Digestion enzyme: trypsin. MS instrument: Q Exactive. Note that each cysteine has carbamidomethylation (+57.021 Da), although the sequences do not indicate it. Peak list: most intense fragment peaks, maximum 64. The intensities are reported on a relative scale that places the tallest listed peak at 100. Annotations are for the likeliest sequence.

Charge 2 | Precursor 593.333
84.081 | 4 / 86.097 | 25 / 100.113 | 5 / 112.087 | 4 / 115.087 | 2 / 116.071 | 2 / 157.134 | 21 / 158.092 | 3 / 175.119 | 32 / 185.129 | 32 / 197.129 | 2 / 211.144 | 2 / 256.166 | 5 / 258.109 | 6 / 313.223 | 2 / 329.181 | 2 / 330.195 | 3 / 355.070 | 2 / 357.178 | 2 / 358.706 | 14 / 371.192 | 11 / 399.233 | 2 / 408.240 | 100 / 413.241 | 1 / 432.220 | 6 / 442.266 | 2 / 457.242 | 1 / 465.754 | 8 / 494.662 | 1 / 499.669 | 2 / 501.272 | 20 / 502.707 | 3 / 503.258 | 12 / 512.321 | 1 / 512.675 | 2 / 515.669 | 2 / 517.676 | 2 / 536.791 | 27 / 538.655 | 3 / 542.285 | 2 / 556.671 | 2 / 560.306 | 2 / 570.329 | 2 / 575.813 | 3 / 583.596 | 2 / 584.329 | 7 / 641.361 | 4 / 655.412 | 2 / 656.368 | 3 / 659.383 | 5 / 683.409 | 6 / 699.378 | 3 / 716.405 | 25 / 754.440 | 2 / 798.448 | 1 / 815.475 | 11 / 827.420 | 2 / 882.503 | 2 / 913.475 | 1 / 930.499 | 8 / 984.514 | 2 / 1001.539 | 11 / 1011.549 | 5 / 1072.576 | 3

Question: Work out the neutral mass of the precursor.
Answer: Multiplying (m/z − 1.00728) by 2 gives a neutral mass of 1184.651 Da.

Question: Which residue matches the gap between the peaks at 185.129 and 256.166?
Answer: Taking the difference yields 71.037, in agreement with alanine (A), residue mass 71.037.

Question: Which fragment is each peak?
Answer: 408.240 y8^2, 185.129 b2, 175.119 y1, 536.791 y11^2, 86.097 imm. L/I, 716.405 y7, 157.134 a2, 501.272 y10^2, 358.706 y7^2, 503.258 y5, 371.192 b4, 1001.539 y10, 815.475 y8, 930.499 y9, 465.754 y9^2, 584.329 prec-H2O^2, 683.409 b7, 258.109 internal AAD, 432.220 y4, 256.166 b3, 1011.549 b11, 659.383 y6, 112.087 imm. R-NH3, 1072.576 y11, 330.195 y6^2, 158.092 y1-NH3, 699.378 y7-NH3, 313.223 internal VGK[+28.0313], 882.503 b10, 984.514 y10-NH3, 357.178 internal AADV, 754.440 b8, 399.233 y8-H2O^2, 655.412 a7, 457.242 y9-NH3^2, 798.448 y8-NH3, 913.475 y9-NH3

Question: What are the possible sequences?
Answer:
  LAADVGK[+28.0313]AGAER: 0.90